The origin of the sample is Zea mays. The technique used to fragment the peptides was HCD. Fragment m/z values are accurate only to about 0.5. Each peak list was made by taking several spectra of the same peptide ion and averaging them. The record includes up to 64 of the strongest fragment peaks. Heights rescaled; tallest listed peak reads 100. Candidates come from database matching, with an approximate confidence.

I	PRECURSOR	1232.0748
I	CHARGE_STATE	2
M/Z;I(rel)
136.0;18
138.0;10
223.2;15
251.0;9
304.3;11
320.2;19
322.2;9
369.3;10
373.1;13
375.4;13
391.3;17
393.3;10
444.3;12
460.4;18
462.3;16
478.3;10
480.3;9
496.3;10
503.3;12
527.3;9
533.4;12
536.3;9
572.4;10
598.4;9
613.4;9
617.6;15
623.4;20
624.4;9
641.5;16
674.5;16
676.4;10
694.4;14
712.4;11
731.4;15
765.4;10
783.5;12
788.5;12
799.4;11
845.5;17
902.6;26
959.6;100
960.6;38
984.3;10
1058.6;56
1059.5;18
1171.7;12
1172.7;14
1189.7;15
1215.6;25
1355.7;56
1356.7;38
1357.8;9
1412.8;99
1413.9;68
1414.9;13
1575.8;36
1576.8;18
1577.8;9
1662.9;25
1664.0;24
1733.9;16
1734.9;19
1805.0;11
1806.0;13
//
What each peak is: y5+ = 503.3; y8+ = 674.5; y9+ = 731.4; y10+ = 788.5; y11+ = 845.5; y12+ = 902.6; y13+ = 959.6; y14+ = 1058.6; y15+ = 1171.7; y17+ = 1355.7; y18+ = 1412.8; y19+ = 1575.8; y20+ = 1662.9; y21+ = 1733.9; y22+ = 1805.0; b5+ = 496.3; b3-H2O+ = 320.2; b4-H2O+ = 391.3; b5-H2O+ = 478.3; b6-H2O+ = 641.5; b7-H2O+ = 712.4; b8-H2O+ = 783.5; a2+ = 223.2; y13+ iso1 = 960.6; y14+ iso1 = 1059.5; y17+ iso1 = 1356.7; y18+ iso1 = 1413.9; y19+ iso1 = 1576.8; y20+ iso1 = 1664.0; y21+ iso1 = 1734.9; y22+ iso1 = 1806.0
Candidate: SYSASYAASYGPSLVGGGGGGGGGGELK
Assignment confidence: 0.99
Alternative assignments: -
Formula: C106H159N29O39; Calculated mass: 2462.1350 Da; Backbone bonds with an ion: 16 of 27; Residues the ladder does not order: S1-S5, P12-S13, G24-K28